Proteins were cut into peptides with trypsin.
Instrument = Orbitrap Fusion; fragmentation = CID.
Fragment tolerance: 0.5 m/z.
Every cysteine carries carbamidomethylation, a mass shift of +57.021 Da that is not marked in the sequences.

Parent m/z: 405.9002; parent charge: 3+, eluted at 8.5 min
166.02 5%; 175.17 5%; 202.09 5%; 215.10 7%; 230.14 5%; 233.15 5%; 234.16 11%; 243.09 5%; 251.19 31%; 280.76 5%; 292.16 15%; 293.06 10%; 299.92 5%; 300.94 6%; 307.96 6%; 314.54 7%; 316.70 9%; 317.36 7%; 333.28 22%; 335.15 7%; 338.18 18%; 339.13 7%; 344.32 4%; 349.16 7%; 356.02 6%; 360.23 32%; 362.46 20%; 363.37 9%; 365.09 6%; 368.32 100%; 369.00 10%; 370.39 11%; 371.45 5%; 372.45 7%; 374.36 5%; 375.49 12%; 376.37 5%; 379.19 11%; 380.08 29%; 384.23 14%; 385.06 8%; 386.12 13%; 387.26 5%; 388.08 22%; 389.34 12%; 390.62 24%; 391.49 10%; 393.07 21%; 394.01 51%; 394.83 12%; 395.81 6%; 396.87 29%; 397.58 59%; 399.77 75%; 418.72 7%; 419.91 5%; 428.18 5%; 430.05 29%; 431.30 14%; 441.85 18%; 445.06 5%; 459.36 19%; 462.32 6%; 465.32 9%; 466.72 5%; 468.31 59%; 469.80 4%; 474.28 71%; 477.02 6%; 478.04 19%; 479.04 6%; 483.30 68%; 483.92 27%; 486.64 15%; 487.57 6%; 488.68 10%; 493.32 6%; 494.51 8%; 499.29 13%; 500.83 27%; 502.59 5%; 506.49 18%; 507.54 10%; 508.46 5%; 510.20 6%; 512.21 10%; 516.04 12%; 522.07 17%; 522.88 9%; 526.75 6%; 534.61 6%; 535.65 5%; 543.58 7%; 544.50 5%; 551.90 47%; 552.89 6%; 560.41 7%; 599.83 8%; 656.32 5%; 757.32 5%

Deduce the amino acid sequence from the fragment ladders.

The neutral mass calculated from the precursor m/z 405.9002 and charge 3+ is 1214.679 Da.

y series, read from the C-terminus, beginning at water plus a proton (19.018):
y1 175.17: +156.15 = R
y3 360.23: +185.06 = a gap that may be A + N, or G + K/Q (this step gives no order)
y4 459.36: +99.13 = V
y5 560.41: +101.05 = T
Mass difference, last y ion to MH+: 655.28 = an open gap

b series, N-terminal end first, starting from the mass of a proton (1.007):
b2 251.19: +250.18 = a gap that may be H + L/I, or S + Y (this step gives no order)
b3 380.08: +128.89 = E
b4 493.32: +113.24 = L/I
b5 656.32: +163.00 = Y
b6 757.32: +101.00 = T

Reading, N- to C-terminus: [250.18 Da]ELYTV[185.06 Da]R (unresolved stretches are given as masses). I and L are not distinguished.

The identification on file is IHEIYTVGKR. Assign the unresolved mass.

250.18 Da is IH, whose residues add up to 250.143.
185.06 Da is GK, whose residues add up to 185.116.
Whole peptide: calculated 1214.677 Da, measured 1214.679.

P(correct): 99%
Annotation:
  368.32 y9^3
  483.30 y8^2
  551.90 y9^2
  360.23 y3
  251.19 b2
  380.08 b3
  362.46 y6^2
  459.36 y4
  379.19 b6^2
  560.41 y5
  493.32 b4
  757.32 b6
  656.32 b5
  175.17 y1